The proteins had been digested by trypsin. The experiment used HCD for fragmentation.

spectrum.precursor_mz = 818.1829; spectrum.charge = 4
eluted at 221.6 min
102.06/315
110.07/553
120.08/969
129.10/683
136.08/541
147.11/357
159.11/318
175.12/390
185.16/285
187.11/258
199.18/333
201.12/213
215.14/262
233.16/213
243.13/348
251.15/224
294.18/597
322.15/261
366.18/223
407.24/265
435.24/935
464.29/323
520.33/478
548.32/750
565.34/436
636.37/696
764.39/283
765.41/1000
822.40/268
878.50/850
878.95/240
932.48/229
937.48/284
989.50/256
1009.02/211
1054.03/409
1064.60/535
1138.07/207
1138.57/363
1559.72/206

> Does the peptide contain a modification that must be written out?
None.

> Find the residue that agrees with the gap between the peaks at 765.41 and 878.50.
Here the gap is 113.09, a match for leucine or isoleucine (L/I) with its residue mass of 113.08.

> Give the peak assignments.
ion	m/z
y1	147.11
y2	294.18
y4	464.29
y5	565.34
y6	636.37
y7	765.41
y8	878.50
y10	1064.60
b4	435.24
b5	548.32
b8	937.48
b16++	932.48
b17++	989.50
b18++	1054.03
y1-H2O	129.10
b20-H2O++	1138.07
b20-NH3++	1138.57
a5	520.33
internal VS-CO	159.11
internal VS	187.11
internal VT	201.12
internal LE-CO	215.14
internal LE	243.13
internal HL	251.15
internal PSH	322.15
imm(E)	102.06
imm(H)	110.07
imm(F)	120.08
imm(Y)	136.08

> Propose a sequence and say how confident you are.
  IPSHLPEYVTDLRLNDNEVSVLEATGIFK (prob. 0.99)

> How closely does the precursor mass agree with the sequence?
m/z (calc) = 818.1818; error = +1.4 ppm.

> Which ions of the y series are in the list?
y1, y2, y4, y5, y6, y7, y8 and y10.